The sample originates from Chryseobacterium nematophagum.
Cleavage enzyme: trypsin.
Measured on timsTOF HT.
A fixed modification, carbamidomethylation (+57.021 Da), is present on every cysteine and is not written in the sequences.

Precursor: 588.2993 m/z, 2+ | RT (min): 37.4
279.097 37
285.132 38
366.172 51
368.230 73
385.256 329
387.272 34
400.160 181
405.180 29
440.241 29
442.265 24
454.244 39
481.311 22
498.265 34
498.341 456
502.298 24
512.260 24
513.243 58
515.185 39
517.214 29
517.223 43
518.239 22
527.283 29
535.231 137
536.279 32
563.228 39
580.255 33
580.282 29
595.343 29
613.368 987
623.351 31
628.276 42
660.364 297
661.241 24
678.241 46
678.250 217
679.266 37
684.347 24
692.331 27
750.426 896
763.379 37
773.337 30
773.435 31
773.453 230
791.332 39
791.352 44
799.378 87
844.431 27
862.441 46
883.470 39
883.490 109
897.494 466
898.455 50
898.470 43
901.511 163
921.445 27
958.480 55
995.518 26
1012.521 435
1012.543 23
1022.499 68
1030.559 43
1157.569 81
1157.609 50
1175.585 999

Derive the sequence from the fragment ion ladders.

Given a precursor m/z of 588.2993 and a charge of 2+, the neutral mass equals 1174.584 Da.

y ions in order from the C-terminus, measured from water plus a proton (19.018):
y ion 385.256: +366.238 = residues left unassigned
y ion 498.341: +113.085 = L/I
y ion 613.368: +115.027 = D
y ion 750.426: +137.058 = H
y ion 897.494: +147.068 = F
y ion 1012.521: +115.027 = D
The gap from the last y ion to the whole peptide (MH+) is 163.07, which corresponds to Y

The b ladder begins at 1.007 (a proton) and is read from the N-terminus:
b2 279.097: +278.090 = a mass that would fit D + Y, or F + M, or M + M(+15.99)
b4 563.228: +284.131 = a mass that would fit F + H
b5 678.250: +115.022 = D
b6 791.332: +113.082 = L/I
Going from the last b ion to the whole peptide (MH+ minus water): 366.25 = residues left unassigned

Putting the steps together: YDFHDL<366.238>. This is not a full sequence. Leu and Ile weigh the same, so both are written L.

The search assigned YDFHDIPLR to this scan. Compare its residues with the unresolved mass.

PLR weighs 366.238, for the gap of 366.238.
The whole peptide comes to 1174.577 Da, against 1174.584 measured.

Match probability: 0.99
Fragment ions:
y3 385.256
y4 498.341
y5 613.368
y6 750.426
y7 897.494
y8 1012.521
b2 279.097
b4 563.228
b5 678.250
b6 791.332
y3-NH3 368.230
y4-NH3 481.311
y7-H2O^2 440.241
a4 535.231
parent 1175.585
int. FH 285.132
int. DFH 400.160
int. FHDI 513.243
int. DFHD 515.185